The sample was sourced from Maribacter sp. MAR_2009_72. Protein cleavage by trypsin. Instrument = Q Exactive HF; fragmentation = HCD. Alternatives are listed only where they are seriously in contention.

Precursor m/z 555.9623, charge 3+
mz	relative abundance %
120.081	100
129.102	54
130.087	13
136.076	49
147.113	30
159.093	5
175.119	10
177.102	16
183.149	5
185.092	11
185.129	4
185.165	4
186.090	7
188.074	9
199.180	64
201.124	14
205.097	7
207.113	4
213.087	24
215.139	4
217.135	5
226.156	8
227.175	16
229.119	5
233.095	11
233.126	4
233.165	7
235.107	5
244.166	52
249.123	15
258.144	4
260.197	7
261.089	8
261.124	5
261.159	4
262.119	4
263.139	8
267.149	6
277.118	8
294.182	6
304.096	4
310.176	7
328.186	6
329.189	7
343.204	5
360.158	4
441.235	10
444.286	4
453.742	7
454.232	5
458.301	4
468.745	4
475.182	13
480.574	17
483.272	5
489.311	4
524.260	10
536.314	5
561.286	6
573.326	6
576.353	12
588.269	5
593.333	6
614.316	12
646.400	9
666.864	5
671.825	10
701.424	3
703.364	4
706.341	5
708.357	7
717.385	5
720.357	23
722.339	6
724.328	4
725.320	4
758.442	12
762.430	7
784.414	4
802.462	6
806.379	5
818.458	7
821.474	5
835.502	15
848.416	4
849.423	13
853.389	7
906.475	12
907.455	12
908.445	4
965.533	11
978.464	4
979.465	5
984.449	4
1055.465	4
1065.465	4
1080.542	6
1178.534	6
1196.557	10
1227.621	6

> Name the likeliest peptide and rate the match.
ILPDFDYTKDTLPK
Assignment confidence: 99%

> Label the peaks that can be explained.
  120.081 F immonium
  129.102 y(1)-H2O+
  130.087 y(1)-NH3+
  136.076 Y immonium
  147.113 y(1)+
  199.180 a(2)+
  226.156 y(2)-H2O+
  227.175 b(2)+
  244.166 y(2)+
  360.158 internal PDF
  458.301 y(4)+
  475.182 internal PDFD
  480.574 y(12)+++
  483.272 y(8)++
  573.326 y(5)+
  614.316 y(10)++
  671.825 y(11)++
  701.424 y(6)+
  720.357 y(12)++
  802.462 y(7)+
  965.533 y(8)+
  1080.542 y(9)+
  1227.621 y(10)+